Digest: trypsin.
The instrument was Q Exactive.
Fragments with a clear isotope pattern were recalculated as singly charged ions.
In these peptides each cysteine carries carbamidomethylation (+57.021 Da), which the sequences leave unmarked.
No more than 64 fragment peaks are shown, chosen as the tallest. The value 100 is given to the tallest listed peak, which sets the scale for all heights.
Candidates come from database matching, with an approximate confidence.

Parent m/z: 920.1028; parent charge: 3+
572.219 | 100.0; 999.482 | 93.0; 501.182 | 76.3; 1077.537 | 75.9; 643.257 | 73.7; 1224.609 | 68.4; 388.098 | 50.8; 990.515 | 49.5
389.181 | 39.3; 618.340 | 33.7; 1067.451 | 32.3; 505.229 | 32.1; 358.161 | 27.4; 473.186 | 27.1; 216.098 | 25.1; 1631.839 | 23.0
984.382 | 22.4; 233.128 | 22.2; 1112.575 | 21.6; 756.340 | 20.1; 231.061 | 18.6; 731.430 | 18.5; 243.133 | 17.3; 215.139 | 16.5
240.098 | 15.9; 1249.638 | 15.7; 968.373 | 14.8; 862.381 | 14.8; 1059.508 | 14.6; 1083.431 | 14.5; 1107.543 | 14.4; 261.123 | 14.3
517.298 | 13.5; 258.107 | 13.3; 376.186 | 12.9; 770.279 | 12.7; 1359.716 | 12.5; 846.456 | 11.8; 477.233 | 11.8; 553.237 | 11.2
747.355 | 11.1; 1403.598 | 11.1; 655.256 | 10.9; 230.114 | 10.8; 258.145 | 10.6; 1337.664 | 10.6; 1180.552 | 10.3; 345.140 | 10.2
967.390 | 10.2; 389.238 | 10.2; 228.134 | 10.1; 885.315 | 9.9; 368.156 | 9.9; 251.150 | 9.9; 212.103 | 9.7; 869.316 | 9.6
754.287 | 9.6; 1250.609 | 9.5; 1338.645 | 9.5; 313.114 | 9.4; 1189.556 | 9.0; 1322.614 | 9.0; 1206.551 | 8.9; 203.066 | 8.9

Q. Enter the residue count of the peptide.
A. The peptide has 24 residues.

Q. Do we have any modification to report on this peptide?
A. No, none to report.

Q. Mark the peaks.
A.
mz,ion
215.14,a2
243.13,b2
258.15,y2-H2O
345.14,int. SQE
358.16,b3
376.19,int. DFL
389.24,y3
477.23,a4
505.23,b4
517.30,y4
618.34,y5
731.43,y6
747.36,b6
846.46,y7
862.38,b7
990.52,y9
1077.54,y10
1224.61,y11
1403.60,b12-H2O

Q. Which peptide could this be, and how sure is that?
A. LEDFLEDSQESQIFSGSDITQLEK (99%)

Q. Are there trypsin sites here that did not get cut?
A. No missed cleavages.

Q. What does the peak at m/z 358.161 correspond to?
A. The ion b3 gives the peak at m/z 358.161; it corresponds to the first 3 residues (LED), charge 1+.

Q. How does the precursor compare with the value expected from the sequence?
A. Calculated m/z 920.1029 implies an error of -0.1 ppm.